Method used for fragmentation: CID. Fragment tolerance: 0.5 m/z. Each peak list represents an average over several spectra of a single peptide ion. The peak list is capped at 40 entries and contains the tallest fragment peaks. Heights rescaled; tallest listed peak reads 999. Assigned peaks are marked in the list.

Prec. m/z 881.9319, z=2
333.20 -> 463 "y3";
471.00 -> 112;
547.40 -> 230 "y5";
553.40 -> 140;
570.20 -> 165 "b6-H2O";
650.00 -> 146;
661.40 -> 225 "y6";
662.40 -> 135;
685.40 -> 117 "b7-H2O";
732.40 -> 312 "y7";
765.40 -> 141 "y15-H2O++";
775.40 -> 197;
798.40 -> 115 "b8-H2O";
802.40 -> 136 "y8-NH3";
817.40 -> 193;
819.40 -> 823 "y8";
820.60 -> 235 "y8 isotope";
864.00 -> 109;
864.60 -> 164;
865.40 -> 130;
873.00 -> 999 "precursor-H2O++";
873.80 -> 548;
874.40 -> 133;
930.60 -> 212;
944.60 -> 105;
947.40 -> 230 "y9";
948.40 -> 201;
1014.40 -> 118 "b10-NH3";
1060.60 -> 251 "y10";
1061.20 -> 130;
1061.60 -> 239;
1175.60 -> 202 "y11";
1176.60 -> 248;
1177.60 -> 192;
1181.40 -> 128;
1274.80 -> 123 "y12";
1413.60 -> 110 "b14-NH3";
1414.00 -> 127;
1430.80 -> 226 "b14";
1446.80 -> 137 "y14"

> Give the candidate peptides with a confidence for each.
{"SQTGDVDLQSANTITGR": 0.99}

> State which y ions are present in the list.
y3, y5, y6, y7, y8, y9, y10, y11, y12 and y14.

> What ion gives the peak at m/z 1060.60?
Assignment for m/z 1060.60: y10, i.e. the last 10 residues (LQSANTITGR), charge 1+.

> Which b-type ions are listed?
b14.

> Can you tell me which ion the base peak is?
m/z 873.00 = precursor-H2O++; the whole peptide after loss of water.